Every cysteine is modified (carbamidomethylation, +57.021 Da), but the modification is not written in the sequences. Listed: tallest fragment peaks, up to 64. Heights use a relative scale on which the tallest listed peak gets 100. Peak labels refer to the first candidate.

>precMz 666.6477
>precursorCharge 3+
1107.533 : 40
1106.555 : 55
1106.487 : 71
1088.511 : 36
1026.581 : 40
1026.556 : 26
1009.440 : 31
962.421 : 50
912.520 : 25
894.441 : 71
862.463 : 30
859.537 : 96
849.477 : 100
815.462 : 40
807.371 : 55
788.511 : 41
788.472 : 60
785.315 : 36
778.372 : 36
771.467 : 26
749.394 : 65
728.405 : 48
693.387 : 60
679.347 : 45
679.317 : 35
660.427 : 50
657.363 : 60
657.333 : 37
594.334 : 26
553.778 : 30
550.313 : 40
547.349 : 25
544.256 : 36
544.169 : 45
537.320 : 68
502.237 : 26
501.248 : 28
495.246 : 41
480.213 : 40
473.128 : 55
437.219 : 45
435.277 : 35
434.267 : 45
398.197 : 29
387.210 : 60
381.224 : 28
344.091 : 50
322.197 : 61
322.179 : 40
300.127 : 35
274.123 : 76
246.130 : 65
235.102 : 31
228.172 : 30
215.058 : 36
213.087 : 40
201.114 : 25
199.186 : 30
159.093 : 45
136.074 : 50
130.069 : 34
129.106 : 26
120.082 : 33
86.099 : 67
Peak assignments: y3 at 437.219, y5 at 679.347, y7 at 894.441, b2 at 274.123, b3 at 387.210, y9-H2O at 1088.511, a2 at 246.130, L/I immonium at 86.099, F immonium at 120.082, Y immonium at 136.074
Likeliest peptide: CLLIDYNPDSQELDFR - very likely, 90%
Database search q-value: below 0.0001
Source protein: Suppressor of SWI4 1 homolog (PPAN, Q9NQ55)
Neutral mass: 1996.921 Da
Order not shown by the fragments: C1-L2, I4-D9, S10-Q11, E12-L13, D14-R16

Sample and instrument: The sample was sourced from Homo sapiens. Sample details: material: induced pluripotent stem cells; strain: 32R1-P32. For digestion, trypsin was used. The data come from TripleTOF 5600.